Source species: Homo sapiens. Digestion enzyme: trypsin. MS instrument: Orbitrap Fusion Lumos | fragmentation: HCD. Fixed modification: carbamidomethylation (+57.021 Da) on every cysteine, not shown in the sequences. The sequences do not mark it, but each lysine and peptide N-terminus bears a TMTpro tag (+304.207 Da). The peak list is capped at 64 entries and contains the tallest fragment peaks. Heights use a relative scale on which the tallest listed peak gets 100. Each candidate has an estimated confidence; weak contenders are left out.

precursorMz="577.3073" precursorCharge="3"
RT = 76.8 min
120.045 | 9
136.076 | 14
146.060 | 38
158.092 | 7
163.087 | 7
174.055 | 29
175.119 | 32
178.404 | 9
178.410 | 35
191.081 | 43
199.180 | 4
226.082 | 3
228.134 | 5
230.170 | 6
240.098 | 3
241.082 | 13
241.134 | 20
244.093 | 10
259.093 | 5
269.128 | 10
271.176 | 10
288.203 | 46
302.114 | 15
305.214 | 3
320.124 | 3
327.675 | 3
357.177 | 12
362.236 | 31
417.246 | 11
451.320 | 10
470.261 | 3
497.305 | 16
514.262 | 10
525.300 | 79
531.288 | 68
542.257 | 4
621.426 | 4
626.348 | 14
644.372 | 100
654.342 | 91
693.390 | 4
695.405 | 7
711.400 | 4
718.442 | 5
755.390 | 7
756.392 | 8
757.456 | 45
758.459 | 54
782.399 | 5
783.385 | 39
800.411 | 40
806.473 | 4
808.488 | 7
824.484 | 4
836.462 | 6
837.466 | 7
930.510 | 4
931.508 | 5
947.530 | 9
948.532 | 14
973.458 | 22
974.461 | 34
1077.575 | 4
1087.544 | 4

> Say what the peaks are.
imm. Y: 136.08
y1-NH3: 158.09
y1: 175.12
internal NE-H2O: 226.08
internal LN: 228.13
internal EE-H2O: 241.08
internal NE: 244.09
internal EE: 259.09
y2-NH3: 271.18
y2: 288.20
internal EW[+3.9949]-H2O: 302.11
whole tag: 305.21
internal EW[+3.9949]: 320.12
internal LNE: 357.18
b1: 362.24
y3: 417.25
internal LLNE: 470.26
a2: 497.31
y4-NH3: 514.26
b2: 525.30
y4: 531.29
a3: 626.35
y5: 644.37
b3: 654.34
a4: 755.39
y6: 757.46
b4: 783.39
y7-NH3: 930.51
y7: 947.53
b5: 973.46

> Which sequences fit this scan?
GYEEW[+3.9949]LLNEIR
Confidence: fairly high